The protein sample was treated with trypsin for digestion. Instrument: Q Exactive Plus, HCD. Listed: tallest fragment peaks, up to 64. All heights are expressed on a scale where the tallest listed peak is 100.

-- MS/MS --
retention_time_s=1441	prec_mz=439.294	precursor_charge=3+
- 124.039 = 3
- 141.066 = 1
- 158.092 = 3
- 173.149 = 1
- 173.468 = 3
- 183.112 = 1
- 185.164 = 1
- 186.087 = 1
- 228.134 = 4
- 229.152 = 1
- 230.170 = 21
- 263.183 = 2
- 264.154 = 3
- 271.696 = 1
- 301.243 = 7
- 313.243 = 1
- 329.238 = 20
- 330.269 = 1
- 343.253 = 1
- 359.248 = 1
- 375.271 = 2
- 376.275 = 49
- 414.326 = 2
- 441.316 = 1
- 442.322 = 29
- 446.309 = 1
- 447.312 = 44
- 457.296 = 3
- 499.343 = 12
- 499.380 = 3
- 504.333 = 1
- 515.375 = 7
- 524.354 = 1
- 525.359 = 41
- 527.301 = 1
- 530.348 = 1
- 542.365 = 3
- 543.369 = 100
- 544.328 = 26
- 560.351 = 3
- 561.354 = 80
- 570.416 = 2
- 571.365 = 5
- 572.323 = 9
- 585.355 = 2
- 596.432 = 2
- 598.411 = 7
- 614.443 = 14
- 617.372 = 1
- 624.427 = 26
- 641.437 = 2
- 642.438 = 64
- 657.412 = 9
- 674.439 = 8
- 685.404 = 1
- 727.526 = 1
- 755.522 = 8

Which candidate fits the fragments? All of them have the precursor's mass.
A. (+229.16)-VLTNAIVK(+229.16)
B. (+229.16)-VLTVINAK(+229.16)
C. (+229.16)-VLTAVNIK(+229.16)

B: (+229.16)-VLTVINAK(+229.16). A count of matched b and y ions gives 5 for A, 9 for B and 4 for C.

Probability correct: 0.99
Ions assigned:
y1 +K(+229.16) 376.275
y2 +A 447.312
y3 +N 561.354
y4 +I 674.439
b1 +(+229.16)-V 329.238
b2 +L 442.322
b3 +T 543.369
b4 +V 642.438
b5 +I 755.522
y1-NH3 359.248
y3-NH3 544.328
y4-NH3 657.412
b3-H2O 525.359
b4-H2O 624.427
a1 301.243
a2 414.326
a3 515.375
a4 614.443
a5 727.526
int(NA-CO) 158.092
int(NA) 186.087
int(IN) 228.134
tag ion 230.170